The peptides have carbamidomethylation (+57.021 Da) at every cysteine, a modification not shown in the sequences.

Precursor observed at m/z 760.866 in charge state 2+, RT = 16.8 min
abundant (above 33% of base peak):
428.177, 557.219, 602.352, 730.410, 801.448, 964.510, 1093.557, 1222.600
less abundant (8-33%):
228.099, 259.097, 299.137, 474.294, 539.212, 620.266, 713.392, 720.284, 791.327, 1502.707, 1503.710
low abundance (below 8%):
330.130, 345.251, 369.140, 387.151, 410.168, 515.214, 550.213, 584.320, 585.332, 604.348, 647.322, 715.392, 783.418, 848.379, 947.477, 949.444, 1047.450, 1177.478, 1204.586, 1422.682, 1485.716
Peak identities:
y3: 345.251
y4: 474.294
y5: 602.352
y6: 730.410
y7: 801.448
y8: 964.510
y9: 1093.557
y10: 1222.600
y11^2: 647.322
b3: 228.099
b4: 299.137
b5: 428.177
b6: 557.219
b7: 720.284
b8: 791.327
b10: 1047.450
y5-NH3: 585.332
y6-NH3: 713.392
y8-NH3: 947.477
y10-H2O: 1204.586
b5-H2O: 410.168
b6-H2O: 539.212
AEE internal: 330.130
GAEE internal: 387.151
Possible identities:
- (+27.99)-AAGAEEYAQQEVVK (90%)
Chemical formula: C65H101N17O25; Explained intensity: 85%; Observed mass: 1519.717 Da

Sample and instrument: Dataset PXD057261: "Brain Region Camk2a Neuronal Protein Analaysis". The sample was taken from Mus musculus. The sample was digested using trypsin. What were the spectra measured on? timsTOF Pro.